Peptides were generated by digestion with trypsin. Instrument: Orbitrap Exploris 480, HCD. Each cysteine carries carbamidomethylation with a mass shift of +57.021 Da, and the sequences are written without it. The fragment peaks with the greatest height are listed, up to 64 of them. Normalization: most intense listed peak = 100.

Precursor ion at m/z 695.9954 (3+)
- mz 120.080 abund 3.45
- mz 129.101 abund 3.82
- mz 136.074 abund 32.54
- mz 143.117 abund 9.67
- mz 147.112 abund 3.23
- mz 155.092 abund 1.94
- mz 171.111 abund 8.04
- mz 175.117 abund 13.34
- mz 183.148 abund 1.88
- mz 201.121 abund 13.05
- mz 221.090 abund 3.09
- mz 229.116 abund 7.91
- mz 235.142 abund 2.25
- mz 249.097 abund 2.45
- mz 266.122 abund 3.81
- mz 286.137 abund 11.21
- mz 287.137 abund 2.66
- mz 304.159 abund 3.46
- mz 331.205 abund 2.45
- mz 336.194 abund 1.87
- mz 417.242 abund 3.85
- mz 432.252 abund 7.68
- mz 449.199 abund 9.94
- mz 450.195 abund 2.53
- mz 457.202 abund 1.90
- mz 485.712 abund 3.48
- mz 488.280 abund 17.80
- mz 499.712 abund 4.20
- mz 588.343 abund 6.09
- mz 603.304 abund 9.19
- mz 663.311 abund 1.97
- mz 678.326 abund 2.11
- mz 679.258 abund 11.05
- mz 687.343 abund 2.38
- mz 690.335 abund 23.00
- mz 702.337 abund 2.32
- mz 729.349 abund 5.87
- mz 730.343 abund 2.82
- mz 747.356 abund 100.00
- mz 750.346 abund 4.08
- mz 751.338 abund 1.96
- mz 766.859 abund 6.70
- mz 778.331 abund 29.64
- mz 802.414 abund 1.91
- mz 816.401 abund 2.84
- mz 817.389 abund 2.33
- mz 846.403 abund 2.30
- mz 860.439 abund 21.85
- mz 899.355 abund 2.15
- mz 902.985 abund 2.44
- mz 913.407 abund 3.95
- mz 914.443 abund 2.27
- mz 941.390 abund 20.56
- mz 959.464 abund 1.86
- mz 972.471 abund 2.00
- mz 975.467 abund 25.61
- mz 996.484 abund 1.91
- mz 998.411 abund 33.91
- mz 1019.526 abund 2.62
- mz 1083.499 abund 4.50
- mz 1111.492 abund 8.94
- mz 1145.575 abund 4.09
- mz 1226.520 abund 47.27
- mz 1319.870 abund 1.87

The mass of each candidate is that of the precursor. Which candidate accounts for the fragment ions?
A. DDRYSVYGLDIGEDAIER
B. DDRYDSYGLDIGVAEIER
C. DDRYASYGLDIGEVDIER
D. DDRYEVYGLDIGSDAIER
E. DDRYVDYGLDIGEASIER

Choose D, DDRYEVYGLDIGSDAIER. In terms of matched b and y ions, the counts are 6 for A, 3 for B, 4 for C, 17 for D and 4 for E.

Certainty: high, 99%
Peak annotations: {"747.356": "y7", "1226.520": "b10", "998.411": "b8", "136.074": "imm Y", "778.331": "b6", "975.467": "y9", "690.335": "y6", "860.439": "y8", "941.390": "b7", "488.280": "y4", "175.117": "y1", "201.121": "EV-CO internal", "286.137": "GLD internal", "679.258": "b5", "449.199": "EVYG internal", "143.117": "GL-CO internal", "603.304": "y5", "1111.492": "b9", "171.111": "GL internal", "229.116": "EV internal", "729.349": "y7-H2O", "1083.499": "a9", "499.712": "b8²⁺", "1145.575": "y11", "417.242": "y3", "304.159": "y2", "221.090": "YG internal"}